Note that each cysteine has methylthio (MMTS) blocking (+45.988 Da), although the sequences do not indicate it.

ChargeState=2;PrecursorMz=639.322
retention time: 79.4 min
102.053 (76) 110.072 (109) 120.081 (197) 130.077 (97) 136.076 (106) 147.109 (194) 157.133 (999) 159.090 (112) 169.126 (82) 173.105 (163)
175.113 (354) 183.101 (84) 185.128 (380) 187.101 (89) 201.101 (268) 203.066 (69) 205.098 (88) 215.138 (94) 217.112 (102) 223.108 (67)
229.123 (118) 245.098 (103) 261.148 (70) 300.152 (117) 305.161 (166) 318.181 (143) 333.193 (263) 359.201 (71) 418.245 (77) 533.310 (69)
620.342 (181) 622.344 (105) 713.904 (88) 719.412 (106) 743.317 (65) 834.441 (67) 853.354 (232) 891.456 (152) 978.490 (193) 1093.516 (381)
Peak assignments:
- 333.19: y2 +WK
- 533.31: y4 +TV
- 620.34: y5 +S
- 719.41: y6 +V
- 834.44: y7 +D
- 891.46: y8 +G
- 978.49: y9 +S
- 1093.52: y10 +D
- 185.13: b2 +AL
- 300.15: b3 +D
- 157.13: a2
- 203.07: int DS
- 159.09: W immonium
Best match: ALDSGDVSTVWK
Confidence in the match: 0.99
Modified residues: none
Molecular formula: C56H88N14O20
Theoretical neutral mass: 1276.6299 Da
Bond coverage: 8 of 11
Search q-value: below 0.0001
Protein: IQ motif containing GTPase activating protein 3 (IQGAP1, A0A8V0WZC4)
Taxon: Gallus gallus
Neutral mass: 1276.629 Da

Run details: Sample species: Gallus gallus. Conditions of this sample: strain: specific-pathogen-free White Leghorn; material: spleen; time: 4 days post-infection. The proteins were cleaved with trypsin. The measurements were made on Q Exactive.